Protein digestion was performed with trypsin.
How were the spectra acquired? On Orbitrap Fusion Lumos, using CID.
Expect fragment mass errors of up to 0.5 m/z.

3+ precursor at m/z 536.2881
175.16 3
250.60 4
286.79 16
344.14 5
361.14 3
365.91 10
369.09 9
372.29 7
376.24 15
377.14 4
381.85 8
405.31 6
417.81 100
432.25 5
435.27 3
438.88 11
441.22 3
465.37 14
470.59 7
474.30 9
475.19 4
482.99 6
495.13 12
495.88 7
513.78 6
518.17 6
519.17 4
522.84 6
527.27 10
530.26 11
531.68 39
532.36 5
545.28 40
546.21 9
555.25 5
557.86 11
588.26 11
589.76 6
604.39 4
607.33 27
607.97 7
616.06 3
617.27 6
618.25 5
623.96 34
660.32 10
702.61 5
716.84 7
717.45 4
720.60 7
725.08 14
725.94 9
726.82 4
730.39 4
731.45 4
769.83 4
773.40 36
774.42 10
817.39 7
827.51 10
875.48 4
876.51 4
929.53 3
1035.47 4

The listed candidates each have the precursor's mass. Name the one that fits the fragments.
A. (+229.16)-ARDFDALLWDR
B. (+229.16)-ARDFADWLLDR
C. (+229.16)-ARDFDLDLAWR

C.

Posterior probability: 99%
Explained peaks: y1 at 175.16, b3++ at 286.79, y2-NH3 at 344.14, y2 at 361.14, b5++ at 417.81, y3 at 432.25, b6-H2O++ at 465.37, b6++ at 474.30, y8++ at 518.17, y4-H2O at 527.27, prec-H2O+++ at 530.26, b7++ at 531.68, y4 at 545.28, y4 iso1 at 546.21, b3-NH3 at 555.25, b8++ at 588.26, b9++ at 623.96, y5 at 660.32, b10++ at 716.84, y6 at 773.40, y6 iso1 at 774.42, y8 at 1035.47